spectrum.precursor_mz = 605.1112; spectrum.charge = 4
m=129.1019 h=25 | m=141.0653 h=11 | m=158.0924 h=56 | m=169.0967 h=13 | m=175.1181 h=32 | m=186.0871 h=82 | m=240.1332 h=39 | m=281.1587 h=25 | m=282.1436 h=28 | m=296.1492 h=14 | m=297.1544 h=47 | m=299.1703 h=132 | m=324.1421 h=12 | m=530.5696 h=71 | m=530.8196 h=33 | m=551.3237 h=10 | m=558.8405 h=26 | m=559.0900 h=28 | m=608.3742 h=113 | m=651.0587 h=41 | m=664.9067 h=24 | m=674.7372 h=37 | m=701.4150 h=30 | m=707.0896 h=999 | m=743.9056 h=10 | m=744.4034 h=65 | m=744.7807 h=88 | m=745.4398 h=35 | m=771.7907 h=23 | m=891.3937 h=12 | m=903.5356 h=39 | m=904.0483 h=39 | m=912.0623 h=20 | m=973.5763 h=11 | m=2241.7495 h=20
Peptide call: NALPAQPAGLRPPKPPRPASLLR
Estimated probability: 90%
Modified residues: none; Formula: C109H185N35O27; Calculated monoisotopic mass: 2416.4179 Da; Error: -0.9 ppm; Intensity explained: 84%; Backbone bonds with an ion: 7 of 22; Taxon: Homo sapiens; Measured neutral mass: 2416.416 Da; Order not fixed by the main ion series: N1-A2, P7-R11, P12-L22
Ion assignments:
- a2, 158.0924
- int. PA, 169.0967
- y1, 175.1181
- b2, 186.0871
- b3-H2O, 281.1587
- b3-NH3, 282.1436
- int. PAQ, 297.1544
- b3, 299.1703
- y20 4+, 530.5696
- y20 4+ isotope, 530.8196
- y21 4+, 558.8405
- y21 4+ isotope, 559.0900
- y17 3+, 608.3742
- y18 3+, 651.0587
- y12 2+, 664.9067
- y19 3+, 674.7372
- y20 3+, 707.0896
- y21 3+, 744.7807
- y17-NH3 2+, 903.5356
- y17 2+, 912.0623

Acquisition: Taxon: Homo sapiens. Spectra were acquired by HCD fragmentation.